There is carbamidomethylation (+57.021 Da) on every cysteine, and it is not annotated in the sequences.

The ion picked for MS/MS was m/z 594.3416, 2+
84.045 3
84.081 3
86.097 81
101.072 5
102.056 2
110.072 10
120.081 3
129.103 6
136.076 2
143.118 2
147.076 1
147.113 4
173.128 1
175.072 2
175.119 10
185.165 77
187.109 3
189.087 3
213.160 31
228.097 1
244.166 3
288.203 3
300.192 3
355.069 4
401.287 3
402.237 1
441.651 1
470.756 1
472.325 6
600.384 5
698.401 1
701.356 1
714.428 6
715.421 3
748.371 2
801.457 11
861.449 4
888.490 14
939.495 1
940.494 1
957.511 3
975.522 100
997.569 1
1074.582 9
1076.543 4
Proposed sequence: IVSSSNQALLR 99%
Molecular formula: C50H90N16O17
Theoretical neutral mass: 1186.6670 Da
Precursor error: +1.4 ppm
Intensity explained: 85%
Bonds covered: 10 of 10
Protein: Serine/threonine-protein kinase ULK3 (ULK3, Q6PHR2)
Taxon: Homo sapiens
Observed mass: 1186.669 Da
Residues the ladder does not order: none
Assignments:
  84.045 Imm-Q-NH3
  86.097 Imm-L/I
  101.072 Imm-Q
  147.076 internal SS-CO
  175.072 internal SS
  175.119 y1
  185.165 a2
  187.109 internal VS
  213.160 b2
  288.203 y2
  300.192 b3
  401.287 y3
  472.325 y4
  600.384 y5
  714.428 y6
  801.457 y7
  888.490 y8
  957.511 y9-H2O
  975.522 y9
  1074.582 y10

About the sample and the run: Source organism: Homo sapiens. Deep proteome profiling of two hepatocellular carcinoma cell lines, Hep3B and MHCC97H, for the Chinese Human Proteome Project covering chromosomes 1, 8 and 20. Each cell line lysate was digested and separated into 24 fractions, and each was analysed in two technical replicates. Sample details: run type: fraction series; strain: Hep3B; material: cells; health: hepatocellular carcinoma; method: Q Exactive, data-dependent LC-MS/MS; fraction: fraction 9. Ions fragmented via HCD.